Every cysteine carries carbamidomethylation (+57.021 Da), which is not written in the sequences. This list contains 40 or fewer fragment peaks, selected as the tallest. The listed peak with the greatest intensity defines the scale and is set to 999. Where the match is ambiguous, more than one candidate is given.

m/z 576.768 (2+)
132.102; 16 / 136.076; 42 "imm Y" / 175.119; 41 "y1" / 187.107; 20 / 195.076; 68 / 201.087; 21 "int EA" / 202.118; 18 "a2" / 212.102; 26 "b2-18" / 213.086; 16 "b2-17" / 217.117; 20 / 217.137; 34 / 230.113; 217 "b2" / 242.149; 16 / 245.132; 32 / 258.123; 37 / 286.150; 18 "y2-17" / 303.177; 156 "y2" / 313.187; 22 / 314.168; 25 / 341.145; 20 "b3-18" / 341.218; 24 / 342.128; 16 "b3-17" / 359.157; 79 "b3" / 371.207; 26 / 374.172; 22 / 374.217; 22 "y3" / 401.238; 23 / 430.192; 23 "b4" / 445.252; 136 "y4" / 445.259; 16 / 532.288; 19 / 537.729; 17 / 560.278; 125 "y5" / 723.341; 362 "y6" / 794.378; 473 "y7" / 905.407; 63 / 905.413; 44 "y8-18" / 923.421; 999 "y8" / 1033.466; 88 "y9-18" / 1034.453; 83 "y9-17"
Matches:
1. TQEAYDAAQR | very strong, 99%
Formula: C47H73N15O19
Monoisotopic mass: 1151.5207 Da
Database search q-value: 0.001
Source protein: ESAT-6-like protein (APY09_04235, A0A0V8RZQ1)
Organism: Schaalia odontolytica
Neutral mass: 1151.521 Da

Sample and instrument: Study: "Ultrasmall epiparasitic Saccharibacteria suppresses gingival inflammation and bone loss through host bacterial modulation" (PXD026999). Sampled organism(s): Schaalia odontolytica. The sample: material: cell wall; medium: brain heart infusion (BHI) broth; time: 24 h growth; extract: mutanolysin-released cell wall proteins. Proteins were digested with trypsin. The peptides were measured on Orbitrap Fusion.